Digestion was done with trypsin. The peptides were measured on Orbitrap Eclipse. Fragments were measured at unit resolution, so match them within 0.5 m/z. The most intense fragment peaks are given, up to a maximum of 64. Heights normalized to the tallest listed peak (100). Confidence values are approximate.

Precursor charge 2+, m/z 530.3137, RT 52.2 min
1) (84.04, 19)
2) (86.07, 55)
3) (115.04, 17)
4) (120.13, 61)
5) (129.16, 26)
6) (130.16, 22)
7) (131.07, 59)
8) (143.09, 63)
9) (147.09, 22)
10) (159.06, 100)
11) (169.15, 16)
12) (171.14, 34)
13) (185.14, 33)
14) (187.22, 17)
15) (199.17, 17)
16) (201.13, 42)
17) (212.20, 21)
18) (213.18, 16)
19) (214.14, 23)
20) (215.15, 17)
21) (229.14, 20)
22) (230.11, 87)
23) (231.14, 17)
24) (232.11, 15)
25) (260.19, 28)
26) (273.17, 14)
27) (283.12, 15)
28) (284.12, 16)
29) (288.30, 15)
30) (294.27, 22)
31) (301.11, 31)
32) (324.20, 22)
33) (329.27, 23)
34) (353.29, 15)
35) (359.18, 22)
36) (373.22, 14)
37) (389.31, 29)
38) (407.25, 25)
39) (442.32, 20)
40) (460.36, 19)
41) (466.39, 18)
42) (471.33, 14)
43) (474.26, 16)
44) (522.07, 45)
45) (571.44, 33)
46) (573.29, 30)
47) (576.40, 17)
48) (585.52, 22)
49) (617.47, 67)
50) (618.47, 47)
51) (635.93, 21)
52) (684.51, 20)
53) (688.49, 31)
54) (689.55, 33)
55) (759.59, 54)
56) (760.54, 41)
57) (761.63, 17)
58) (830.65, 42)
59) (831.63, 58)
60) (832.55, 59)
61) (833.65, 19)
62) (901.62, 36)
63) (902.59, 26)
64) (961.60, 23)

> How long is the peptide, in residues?
Number of residues: 11.

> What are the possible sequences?
SAAAAAPILFK
How sure: 0.99

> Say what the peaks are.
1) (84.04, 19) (?)
2) (86.07, 55) (imm(L/I))
3) (115.04, 17) (?)
4) (120.13, 61) (imm(F))
5) (129.16, 26) (y1-18)
6) (130.16, 22) (?)
7) (131.07, 59) (a2)
8) (143.09, 63) (?)
9) (147.09, 22) (y1)
10) (159.06, 100) (b2)
11) (169.15, 16) (?)
12) (171.14, 34) (?)
13) (185.14, 33) (?)
14) (187.22, 17) (?)
15) (199.17, 17) (?)
16) (201.13, 42) (?)
17) (212.20, 21) (b3-18)
18) (213.18, 16) (?)
19) (214.14, 23) (?)
20) (215.15, 17) (?)
21) (229.14, 20) (?)
22) (230.11, 87) (b3)
23) (231.14, 17) (?)
24) (232.11, 15) (?)
25) (260.19, 28) (?)
26) (273.17, 14) (a4)
27) (283.12, 15) (b4-18)
28) (284.12, 16) (?)
29) (288.30, 15) (?)
30) (294.27, 22) (y2)
31) (301.11, 31) (b4)
32) (324.20, 22) (?)
33) (329.27, 23) (?)
34) (353.29, 15) (?)
35) (359.18, 22) (?)
36) (373.22, 14) (?)
37) (389.31, 29) (y3-18)
38) (407.25, 25) (y3)
39) (442.32, 20) (?)
40) (460.36, 19) (?)
41) (466.39, 18) (?)
42) (471.33, 14) (?)
43) (474.26, 16) (?)
44) (522.07, 45) (?)
45) (571.44, 33) (?)
46) (573.29, 30) (?)
47) (576.40, 17) (?)
48) (585.52, 22) (?)
49) (617.47, 67) (y5)
50) (618.47, 47) (?)
51) (635.93, 21) (?)
52) (684.51, 20) (?)
53) (688.49, 31) (y6)
54) (689.55, 33) (?)
55) (759.59, 54) (y7)
56) (760.54, 41) (?)
57) (761.63, 17) (?)
58) (830.65, 42) (y8)
59) (831.63, 58) (?)
60) (832.55, 59) (?)
61) (833.65, 19) (?)
62) (901.62, 36) (y9)
63) (902.59, 26) (y9 M+1)
64) (961.60, 23) (?)

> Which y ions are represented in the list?
y1, y2, y3, y5, y6, y7, y8 and y9.

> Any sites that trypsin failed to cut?
Count: 0.